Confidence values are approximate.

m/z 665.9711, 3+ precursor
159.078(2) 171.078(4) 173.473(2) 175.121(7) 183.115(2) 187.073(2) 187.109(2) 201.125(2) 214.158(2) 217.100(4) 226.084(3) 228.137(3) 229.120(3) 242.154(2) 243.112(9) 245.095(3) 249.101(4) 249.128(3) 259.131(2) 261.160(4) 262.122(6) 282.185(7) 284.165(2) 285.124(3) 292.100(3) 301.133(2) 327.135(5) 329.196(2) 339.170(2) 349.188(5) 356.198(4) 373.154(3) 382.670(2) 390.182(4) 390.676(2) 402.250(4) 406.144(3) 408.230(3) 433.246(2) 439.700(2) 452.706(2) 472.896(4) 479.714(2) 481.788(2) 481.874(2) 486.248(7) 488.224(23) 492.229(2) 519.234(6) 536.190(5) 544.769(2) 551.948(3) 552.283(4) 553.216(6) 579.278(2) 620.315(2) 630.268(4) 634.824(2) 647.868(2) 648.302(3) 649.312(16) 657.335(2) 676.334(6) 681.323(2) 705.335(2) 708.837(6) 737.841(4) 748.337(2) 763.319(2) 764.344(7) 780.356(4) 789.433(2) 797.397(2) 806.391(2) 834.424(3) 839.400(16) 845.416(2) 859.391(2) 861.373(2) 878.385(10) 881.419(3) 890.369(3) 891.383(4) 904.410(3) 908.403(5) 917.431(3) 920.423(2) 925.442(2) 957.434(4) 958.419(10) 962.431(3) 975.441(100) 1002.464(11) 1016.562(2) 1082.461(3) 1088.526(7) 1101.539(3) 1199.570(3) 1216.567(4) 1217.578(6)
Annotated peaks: no ion series assigned
Peptide candidates: no reliable match
Precursor neutral mass: 1994.891 Da

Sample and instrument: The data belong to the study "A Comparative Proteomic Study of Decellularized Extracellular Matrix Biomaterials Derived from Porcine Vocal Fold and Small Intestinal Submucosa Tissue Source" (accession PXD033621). Source organism: Sus scrofa. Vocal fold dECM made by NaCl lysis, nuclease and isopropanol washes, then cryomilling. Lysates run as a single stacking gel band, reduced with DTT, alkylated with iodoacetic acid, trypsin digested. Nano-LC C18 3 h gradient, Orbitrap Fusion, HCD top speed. Recorded for this sample: material: small intestinal submucosa; treatment: decellularized (commercial). The proteins were cleaved with trypsin. The mass spectrometer used for acquisition was Orbitrap Fusion.